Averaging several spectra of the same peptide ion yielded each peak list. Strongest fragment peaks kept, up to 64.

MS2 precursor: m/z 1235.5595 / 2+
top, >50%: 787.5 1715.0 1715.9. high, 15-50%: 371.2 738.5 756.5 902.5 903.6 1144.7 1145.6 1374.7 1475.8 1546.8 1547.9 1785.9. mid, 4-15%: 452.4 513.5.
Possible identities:
- WQSPADAPAATDDLEDTGGVGGPSR | 90%
PTMs: none
Molecular formula: C103H156N30O41
Calculated monoisotopic mass: 2469.1044 Da
Intensity explained: 92%
Order not shown by the fragments: W1-D6, P8-A9, L14-E15, T17-R25
Assignments: y9 = 787.5, y10 = 902.5, y12 = 1144.7, y14 = 1374.7, y15 = 1475.8, y16 = 1546.8, y18 = 1715.0, y19 = 1785.9, b7 = 756.5, b7-H2O or y15^2 = 738.5, y10 isotope = 903.6, y12 isotope = 1145.6, y16 isotope = 1547.9, y18 isotope = 1715.9

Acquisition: The sample was obtained from Zea mays. Fragmentation = HCD. Fragments were measured at unit resolution, so match them within 0.5 m/z.